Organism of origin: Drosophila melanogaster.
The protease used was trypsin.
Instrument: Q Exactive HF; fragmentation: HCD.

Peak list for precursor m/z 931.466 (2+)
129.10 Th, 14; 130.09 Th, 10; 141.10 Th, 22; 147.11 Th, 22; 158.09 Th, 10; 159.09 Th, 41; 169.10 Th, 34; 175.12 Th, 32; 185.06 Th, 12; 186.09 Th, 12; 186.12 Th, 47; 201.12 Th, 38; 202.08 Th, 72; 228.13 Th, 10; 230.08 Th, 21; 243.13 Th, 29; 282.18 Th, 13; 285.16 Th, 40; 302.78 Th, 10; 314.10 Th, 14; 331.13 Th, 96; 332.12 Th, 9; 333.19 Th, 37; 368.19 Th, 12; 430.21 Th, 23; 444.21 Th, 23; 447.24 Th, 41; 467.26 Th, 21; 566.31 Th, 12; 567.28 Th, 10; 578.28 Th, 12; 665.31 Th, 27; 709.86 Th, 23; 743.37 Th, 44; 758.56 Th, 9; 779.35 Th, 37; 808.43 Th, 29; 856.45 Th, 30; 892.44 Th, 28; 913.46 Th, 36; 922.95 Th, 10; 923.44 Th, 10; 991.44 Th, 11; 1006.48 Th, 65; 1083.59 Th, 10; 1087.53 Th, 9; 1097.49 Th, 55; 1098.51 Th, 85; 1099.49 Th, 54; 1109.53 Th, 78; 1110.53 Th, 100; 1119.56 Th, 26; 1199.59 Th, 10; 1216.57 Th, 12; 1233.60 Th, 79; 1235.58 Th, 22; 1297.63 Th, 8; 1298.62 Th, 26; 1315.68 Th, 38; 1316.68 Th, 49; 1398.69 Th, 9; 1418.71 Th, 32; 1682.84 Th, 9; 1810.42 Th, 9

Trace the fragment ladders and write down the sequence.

The uncharged mass of the precursor at m/z 931.466 (2+) is 1860.917 Da.

y ladder from the C-terminus, baseline water + proton = 19.018:
y1 147.11: +128.09 = K
y2 333.19: +186.08 = W
y3 447.24: +114.05 = N
y4 578.28: +131.04 = M
y5 665.31: +87.03 = S
y6 779.35: +114.04 = N
y7 892.44: +113.09 = L/I
y8 1006.48: +114.04 = N
y9 1119.56: +113.08 = L/I
y10 1233.60: +114.04 = N
What is left from the last y ion to MH+: 628.32 = an unassigned stretch

The b ladder begins at 1.007 (a proton) and is read from the N-terminus:
b2 202.08: +201.07 = a gap (could be N + S, in either order)
b3 331.13: +129.05 = E
b4 444.21: +113.08 = L/I
b6 743.37: +299.16 = a gap (could be L/I + W, in either order)
b7 856.45: +113.08 = L/I
b9 1083.59: +227.14 = a gap (could be A + R, or L/I + N, or Q + V, in either order)

Joining the ladders at b 444.21 and y 1233.60: 185.12 = K(+57.02)

These steps get as far as [201.07]ELK(+57.02)NLNLNSMNWK, leaving the gaps open. Leu and Ile weigh the same, so both are written L.

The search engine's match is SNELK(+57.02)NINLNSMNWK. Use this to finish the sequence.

201.07 = SN (calculated 201.075)
Its calculated mass is 1860.915 Da, and the precursor gives 1860.917.

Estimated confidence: 90%
Identified fragments:
m/z 147.11: y1 +K
m/z 333.19: y2 +W
m/z 447.24: y3 +N
m/z 578.28: y4 +M
m/z 665.31: y5 +S
m/z 779.35: y6 +N
m/z 892.44: y7 +L
m/z 1006.48: y8 +N
m/z 1119.56: y9 +I
m/z 1233.60: y10 +N
m/z 709.86: y11 2+ +K(+57.02)
m/z 202.08: b2 +SN
m/z 331.13: b3 +E
m/z 444.21: b4 +L
m/z 743.37: b6 +K(+57.02)N
m/z 856.45: b7 +I
m/z 1083.59: b9 +NL
m/z 129.10: y1-H2O
m/z 130.09: y1-NH3
m/z 430.21: y3-NH3
m/z 1216.57: y10-NH3
m/z 185.06: b2-NH3
m/z 314.10: b3-NH3
m/z 922.95: parent-NH3 2+
m/z 228.13: internal NI
m/z 243.13: internal EL
m/z 159.09: imm(W)